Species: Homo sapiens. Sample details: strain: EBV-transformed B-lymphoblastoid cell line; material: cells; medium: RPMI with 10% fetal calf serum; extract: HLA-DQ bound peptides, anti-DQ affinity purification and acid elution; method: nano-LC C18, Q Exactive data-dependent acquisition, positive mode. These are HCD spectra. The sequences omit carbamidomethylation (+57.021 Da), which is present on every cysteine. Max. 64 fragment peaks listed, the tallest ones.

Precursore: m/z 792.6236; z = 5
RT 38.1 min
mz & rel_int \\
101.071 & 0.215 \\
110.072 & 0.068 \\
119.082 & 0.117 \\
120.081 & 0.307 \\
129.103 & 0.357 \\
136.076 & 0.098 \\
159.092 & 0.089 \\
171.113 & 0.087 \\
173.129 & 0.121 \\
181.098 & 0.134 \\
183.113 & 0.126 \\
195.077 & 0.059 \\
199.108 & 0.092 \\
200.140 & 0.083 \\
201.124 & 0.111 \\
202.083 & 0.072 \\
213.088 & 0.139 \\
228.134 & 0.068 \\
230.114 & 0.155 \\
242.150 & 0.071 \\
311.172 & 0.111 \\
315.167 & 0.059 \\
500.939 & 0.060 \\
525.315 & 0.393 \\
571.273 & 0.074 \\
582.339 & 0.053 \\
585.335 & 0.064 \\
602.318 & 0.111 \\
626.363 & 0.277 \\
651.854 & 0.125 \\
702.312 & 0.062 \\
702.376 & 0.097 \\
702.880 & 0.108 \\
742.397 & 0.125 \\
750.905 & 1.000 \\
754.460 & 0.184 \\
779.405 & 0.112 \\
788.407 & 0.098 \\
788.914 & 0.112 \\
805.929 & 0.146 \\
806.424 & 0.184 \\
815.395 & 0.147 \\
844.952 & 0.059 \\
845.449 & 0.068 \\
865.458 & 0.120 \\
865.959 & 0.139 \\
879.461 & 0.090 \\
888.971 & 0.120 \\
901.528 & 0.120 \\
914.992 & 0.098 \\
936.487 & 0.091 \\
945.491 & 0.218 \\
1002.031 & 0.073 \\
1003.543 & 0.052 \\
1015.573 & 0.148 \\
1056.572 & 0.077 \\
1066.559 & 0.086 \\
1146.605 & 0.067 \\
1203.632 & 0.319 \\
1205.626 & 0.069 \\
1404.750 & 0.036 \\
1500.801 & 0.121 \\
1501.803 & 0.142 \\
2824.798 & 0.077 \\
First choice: PDTKEMLKLLDFGSLSNLQVTQPTVGMNFKTPRGPV
Confidence: 99%
PTMs: none; Calculated monoisotopic mass: 3958.0696 Da; Precursor mass error: +3.0 ppm; Source protein: Small ribosomal subunit protein eS17 (RPS17, P08708); Location: 100-135; Measured neutral mass: 3958.082 Da; Residues whose order the peaks leave open: P1-D2, T3-E5, D11-S14, S16-N17, T21-Q22, P32-V36
Peak labels:
101.071: imm(Q)
120.081: imm(F)
171.113: int. PT-CO
173.129: int. SL-CO
181.098: int. PT-H2O
183.113: int. SL-H2O
195.077: b(2)-H2O
199.108: int. PT
200.140: int. NL-CO
201.124: int. SL
202.083: int. SN
213.088: b(2)
228.134: int. NL
230.114: int. TQ
242.150: int. LQ
315.167: b(8)+++
500.939: y(14)+++
525.315: y(5)
571.273: b(5)
585.335: b(10)++
602.318: y(11)++
626.363: y(6)
651.854: y(12)++
702.312: b(6)
702.376: y(13)++
702.880: y(13)++ 13C
742.397: y(14)-NH3++
750.905: y(14)++
754.460: y(7)
779.405: b(14)-H2O++
788.407: b(14)++
788.914: b(14)++ 13C
805.929: y(15)-H2O++
806.424: y(15)-NH3++
815.395: b(7)
844.952: b(15)++
845.449: b(15)++ 13C
865.458: y(16)++
865.959: y(16)++ 13C
879.461: b(16)-H2O++
901.528: y(8)
914.992: y(17)++
936.487: b(17)-H2O++
945.491: b(17)++
1002.031: b(18)++
1015.573: y(9)
1056.572: b(9)
1146.605: y(10)
1203.632: y(11)
1500.801: y(14)
1501.803: y(14) 13C